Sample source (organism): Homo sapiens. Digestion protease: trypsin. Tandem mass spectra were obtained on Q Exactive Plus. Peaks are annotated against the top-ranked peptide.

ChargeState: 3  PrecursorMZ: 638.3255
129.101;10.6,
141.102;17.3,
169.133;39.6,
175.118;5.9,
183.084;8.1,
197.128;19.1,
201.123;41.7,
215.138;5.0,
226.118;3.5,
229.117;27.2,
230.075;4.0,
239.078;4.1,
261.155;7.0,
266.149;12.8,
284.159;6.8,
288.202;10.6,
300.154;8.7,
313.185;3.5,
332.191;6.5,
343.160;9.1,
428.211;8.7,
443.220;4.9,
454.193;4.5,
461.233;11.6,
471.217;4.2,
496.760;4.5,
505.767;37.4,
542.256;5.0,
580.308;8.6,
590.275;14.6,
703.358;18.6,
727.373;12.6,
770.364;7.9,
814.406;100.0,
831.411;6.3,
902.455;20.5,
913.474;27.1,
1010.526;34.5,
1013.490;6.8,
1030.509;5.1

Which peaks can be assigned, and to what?
y1-H2O (129.10), a2 (201.12), b2 (229.12), ND internal (230.08), y2 (261.16), b3 (300.15), LAQ internal (313.19), y3 (332.19), IND internal (343.16), b4 (428.21), y4-H2O (443.22), y4 (461.23), QIND internal (471.22), y5 (590.28), y6 (703.36), b7 (770.36), y7 (831.41), y8 (902.46), y9-NH3 (1013.49), y9 (1030.51)

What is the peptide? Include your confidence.
DLAQINDLQAQLEEANK
Confidence: 99%